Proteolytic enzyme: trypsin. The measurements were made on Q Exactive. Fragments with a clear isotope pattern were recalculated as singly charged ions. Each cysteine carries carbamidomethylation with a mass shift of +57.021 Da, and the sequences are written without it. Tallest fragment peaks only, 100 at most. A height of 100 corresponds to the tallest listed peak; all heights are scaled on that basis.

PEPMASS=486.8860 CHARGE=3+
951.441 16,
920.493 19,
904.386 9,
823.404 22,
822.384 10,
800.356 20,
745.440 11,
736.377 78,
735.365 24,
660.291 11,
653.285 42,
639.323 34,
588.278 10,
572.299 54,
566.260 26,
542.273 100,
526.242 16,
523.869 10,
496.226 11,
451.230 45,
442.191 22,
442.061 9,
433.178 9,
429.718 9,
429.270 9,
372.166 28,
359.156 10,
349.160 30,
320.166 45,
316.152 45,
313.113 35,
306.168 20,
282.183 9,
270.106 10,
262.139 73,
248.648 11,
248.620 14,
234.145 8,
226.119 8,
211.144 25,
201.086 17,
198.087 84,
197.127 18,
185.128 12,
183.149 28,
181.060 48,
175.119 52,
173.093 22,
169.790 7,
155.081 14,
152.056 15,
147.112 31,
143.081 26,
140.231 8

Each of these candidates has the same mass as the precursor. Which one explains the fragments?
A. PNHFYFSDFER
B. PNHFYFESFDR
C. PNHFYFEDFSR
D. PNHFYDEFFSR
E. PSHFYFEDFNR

Candidate A: PNHFYFSDFER. The counts of b and y ions that match are 9 for A, 6 for B, 6 for C, 5 for D and 1 for E.

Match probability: 99%
Marked peaks: 175.119 y1 | 451.230 y3 | 226.119 y3²⁺ | 566.260 y4 | 653.285 y5 | 800.356 y6 | 349.160 b3 | 496.226 b4 | 248.620 b4²⁺